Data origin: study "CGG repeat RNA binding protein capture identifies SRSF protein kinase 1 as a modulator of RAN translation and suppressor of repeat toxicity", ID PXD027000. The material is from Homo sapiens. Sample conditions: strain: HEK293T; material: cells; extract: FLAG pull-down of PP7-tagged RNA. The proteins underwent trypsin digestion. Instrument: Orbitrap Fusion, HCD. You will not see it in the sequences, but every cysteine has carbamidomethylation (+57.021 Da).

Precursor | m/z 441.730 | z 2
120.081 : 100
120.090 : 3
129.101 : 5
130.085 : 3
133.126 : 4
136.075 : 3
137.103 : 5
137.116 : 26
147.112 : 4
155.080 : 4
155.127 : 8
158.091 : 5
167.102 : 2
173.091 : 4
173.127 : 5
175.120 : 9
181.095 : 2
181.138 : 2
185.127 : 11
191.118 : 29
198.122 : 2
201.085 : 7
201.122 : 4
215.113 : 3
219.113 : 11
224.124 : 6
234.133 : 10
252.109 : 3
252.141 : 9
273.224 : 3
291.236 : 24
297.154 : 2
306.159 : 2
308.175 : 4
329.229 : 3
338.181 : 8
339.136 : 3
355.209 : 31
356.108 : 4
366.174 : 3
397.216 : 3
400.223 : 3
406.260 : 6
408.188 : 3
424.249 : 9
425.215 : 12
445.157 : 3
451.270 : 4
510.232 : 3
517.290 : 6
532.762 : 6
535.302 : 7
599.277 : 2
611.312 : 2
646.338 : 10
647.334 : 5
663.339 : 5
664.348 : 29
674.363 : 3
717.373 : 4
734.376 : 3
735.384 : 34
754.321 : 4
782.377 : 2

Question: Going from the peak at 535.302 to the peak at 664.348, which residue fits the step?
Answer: They sit 129.046 apart, and that matches glutamate (E) (residue mass 129.043).

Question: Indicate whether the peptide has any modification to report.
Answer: Yes. Reportable: a heavy SILAC label on K6 and a heavy SILAC label on K7.

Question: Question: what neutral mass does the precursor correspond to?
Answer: 881.445 Da, i.e. (m/z − 1.00728) × 2.

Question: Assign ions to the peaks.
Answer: 155.127 = y1 | 291.236 = y2 | 406.260 = y3 | 535.302 = y4 | 664.348 = y5 | 735.384 = y6 | 219.113 = b2 | 137.116 = y1-H2O | 273.224 = y2-H2O | 517.290 = y4-H2O | 646.338 = y5-H2O | 717.373 = y6-H2O | 191.118 = a2 | 173.091 = int. AE-CO | 201.085 = int. AE | 252.141 = int. DK[Label:13C(6)15N(2)] | 445.157 = int. AEED | 120.081 = immonium F

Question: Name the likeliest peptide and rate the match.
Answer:
* FAEEDK[Label:13C(6)15N(2)]K[Label:13C(6)15N(2)] | very high, 99%

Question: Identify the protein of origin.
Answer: Endoplasmic reticulum chaperone BiP (HSPA5, P11021), residues 548 to 554.

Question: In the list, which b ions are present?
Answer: b2.

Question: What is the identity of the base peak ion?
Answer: For m/z 120.081, the assignment is immonium F: the immonium ion of phenylalanine.

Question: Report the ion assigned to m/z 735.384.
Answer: m/z: 735.384 | Ion: y6 | Description: the last 6 residues (AEEDKK), charge 1+